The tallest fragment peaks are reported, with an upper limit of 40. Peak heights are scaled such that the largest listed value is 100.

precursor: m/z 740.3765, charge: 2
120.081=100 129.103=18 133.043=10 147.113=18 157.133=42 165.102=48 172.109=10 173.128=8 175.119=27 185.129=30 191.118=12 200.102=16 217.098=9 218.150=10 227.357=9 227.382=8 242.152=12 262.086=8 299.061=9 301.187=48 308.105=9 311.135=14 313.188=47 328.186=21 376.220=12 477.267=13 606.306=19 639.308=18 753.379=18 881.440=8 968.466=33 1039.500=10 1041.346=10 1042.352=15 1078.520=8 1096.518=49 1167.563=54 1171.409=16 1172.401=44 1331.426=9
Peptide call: ALQAGASQFETSAAK
Confidence: confident, 99%
Molecular formula: C63H102N18O23
Calculated monoisotopic mass: 1478.7365 Da
Mass error: +1.3 ppm
Share of listed intensity explained: 62%
Bond coverage: 12 of 14
Precursor neutral mass: 1478.738 Da
Termini: one end was not made by the enzyme
Fragment matches: y1+ at 147.11, y2+ at 218.15, y4+ at 376.22, y5+ at 477.27, y6+ at 606.31, y7+ at 753.38, y8+ at 881.44, y9+ at 968.47, y10+ at 1039.50, y11+ at 1096.52, y12+ at 1167.56, b2+ at 185.13, b3+ at 313.19, y1-H2O+ at 129.10, y11-H2O+ at 1078.52, y13-H2O++ at 639.31, a2+ at 157.13, int QA-CO at 172.11, int QA at 200.10, int LQ at 242.15, imm. F at 120.08

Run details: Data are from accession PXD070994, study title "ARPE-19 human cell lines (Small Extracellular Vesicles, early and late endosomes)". The sample under study is from Homo sapiens. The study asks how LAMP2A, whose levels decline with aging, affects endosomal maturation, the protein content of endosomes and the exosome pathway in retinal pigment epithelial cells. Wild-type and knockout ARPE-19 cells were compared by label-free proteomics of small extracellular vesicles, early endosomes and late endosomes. Experimental condition: strain: ARPE-19; material: late endosomes; genotype: wild type. Proteins were digested with trypsin. MS/MS acquired on Q Exactive HF.